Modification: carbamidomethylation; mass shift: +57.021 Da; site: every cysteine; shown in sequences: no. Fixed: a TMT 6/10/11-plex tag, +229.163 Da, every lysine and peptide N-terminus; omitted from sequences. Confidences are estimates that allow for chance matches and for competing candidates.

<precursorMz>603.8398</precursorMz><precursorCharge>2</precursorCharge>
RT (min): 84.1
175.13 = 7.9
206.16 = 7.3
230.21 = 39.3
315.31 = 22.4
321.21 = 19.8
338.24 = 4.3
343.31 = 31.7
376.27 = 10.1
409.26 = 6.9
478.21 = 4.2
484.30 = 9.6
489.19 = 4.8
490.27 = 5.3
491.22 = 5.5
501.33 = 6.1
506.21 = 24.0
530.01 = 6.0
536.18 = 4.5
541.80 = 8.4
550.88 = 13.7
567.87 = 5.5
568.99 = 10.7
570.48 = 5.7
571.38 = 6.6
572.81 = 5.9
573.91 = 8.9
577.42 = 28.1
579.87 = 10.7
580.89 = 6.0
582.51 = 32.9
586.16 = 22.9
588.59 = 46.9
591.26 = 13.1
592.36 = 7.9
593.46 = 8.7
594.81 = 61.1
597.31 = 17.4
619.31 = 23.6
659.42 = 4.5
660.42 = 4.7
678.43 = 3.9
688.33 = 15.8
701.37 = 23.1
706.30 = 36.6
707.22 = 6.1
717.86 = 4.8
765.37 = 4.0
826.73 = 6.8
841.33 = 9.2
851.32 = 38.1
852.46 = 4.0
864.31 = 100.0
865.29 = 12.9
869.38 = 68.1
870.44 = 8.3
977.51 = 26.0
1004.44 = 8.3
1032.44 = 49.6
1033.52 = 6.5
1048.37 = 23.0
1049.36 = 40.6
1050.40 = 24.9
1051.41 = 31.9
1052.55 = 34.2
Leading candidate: IYLSYYR (secure, 99%)
Monoisotopic mass: 1205.6647 Da
Share of listed intensity explained: 50%
Backbone bonds with an ion: 6 of 6
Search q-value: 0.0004
From protein: Vacuolar protein sorting-associated protein 52 homolog (Vps52, Q8C754)
Location: 295-301
Species: Mus musculus
Neutral mass: 1205.665 Da
Peaks accounted for: 864.31 is y6; 869.38 is b5; 594.81 is precursor-H2O++; 1032.44 is b6; 851.32 is b5-H2O; 706.30 is b4; 343.31 is b1; 506.21 is b2; 619.31 is b3; 701.37 is y5; 315.31 is a1; 688.33 is b4-H2O; 591.26 is a3; 865.29 is y6 iso1; 870.44 is b5 iso1; 1004.44 is a6; 175.13 is y1; 1033.52 is b6 iso1; 501.33 is y3; 707.22 is b4 iso1; 489.19 is b2-NH3; 338.24 is y2; 478.21 is a2; 852.46 is b5-H2O iso1; 678.43 is a4

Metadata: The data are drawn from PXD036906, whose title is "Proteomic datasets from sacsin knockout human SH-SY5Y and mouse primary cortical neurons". Origin (species): Mus musculus. The digest was prepared with trypsin. Fragmentation | CID. Low-resolution MS/MS; allow 0.5 m/z on fragment masses.